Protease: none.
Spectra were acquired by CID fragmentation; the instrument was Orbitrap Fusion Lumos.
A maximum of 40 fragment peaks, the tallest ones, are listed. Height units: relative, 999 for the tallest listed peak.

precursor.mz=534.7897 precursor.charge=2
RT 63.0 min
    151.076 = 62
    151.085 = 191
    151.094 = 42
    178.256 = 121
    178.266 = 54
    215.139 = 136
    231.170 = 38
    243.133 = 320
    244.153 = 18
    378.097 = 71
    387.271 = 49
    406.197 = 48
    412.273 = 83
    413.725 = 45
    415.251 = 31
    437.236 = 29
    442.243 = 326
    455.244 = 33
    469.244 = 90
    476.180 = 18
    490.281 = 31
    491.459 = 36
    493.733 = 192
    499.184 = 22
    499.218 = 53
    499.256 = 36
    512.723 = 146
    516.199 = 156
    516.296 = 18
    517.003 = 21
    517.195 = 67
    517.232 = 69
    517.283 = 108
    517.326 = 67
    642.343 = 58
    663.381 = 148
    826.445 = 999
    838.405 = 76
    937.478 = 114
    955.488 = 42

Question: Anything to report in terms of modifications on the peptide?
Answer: None to report.

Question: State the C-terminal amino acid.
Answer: L/I (leucine or isoleucine).

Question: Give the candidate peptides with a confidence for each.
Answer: IEYEFRVI
Confidence: high

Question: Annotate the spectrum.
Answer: {"231.170": "y_2", "387.271": "y_3", "663.381": "y_5", "826.445": "y_6", "413.725": "y_6^2+", "955.488": "y_7", "243.133": "b_2", "406.197": "b_3", "838.405": "b_6", "937.478": "b_7", "469.244": "b_7^2+", "517.232": "b_4-18", "215.139": "a_2"}